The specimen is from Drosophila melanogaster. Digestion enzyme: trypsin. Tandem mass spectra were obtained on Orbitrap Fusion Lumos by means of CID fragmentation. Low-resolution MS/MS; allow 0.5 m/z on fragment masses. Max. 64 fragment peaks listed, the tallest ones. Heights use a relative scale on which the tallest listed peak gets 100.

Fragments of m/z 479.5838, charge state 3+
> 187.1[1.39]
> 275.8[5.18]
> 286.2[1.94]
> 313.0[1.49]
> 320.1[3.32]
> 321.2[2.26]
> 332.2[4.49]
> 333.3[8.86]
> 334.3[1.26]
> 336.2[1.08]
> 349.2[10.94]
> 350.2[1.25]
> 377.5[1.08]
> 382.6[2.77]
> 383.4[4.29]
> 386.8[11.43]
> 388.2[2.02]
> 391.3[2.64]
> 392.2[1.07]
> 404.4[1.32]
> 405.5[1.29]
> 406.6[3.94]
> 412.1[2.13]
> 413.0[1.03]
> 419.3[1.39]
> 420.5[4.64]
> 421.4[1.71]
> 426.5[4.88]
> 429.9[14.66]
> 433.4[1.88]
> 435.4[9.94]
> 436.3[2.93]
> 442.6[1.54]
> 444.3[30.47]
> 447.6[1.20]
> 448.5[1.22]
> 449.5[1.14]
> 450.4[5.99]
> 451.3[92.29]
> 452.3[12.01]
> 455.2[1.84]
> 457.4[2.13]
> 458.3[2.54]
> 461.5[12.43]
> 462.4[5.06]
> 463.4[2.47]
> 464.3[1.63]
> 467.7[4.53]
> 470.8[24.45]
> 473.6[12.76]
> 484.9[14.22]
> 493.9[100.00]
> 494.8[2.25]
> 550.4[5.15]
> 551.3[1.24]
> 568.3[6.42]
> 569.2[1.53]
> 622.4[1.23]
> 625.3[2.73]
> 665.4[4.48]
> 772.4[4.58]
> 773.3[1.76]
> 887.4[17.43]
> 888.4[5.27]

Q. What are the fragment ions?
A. 333.3 y3++; 386.8 b7++; 435.4 y5++ or b8-H2O++; 444.3 b8++; 451.3 y1; 452.3 y1 M+1; 473.6 precursor-H2O+++; 484.9 b9-H2O++; 493.9 b9++; 550.4 y2; 551.3 y2 M+1; 568.3 b5; 569.2 b5 M+1; 625.3 b6; 665.4 y3; 772.4 b7; 773.3 b7 M+1; 887.4 b8; 888.4 b8 M+1

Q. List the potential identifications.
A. HESTLGM[+15.9949]DVK[+304.2071] (confident)

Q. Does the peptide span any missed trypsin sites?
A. It has none.

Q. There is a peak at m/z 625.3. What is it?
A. The peak at m/z 625.3 is the ion b6, which here means the first 6 residues (HESTLG), charge 1+.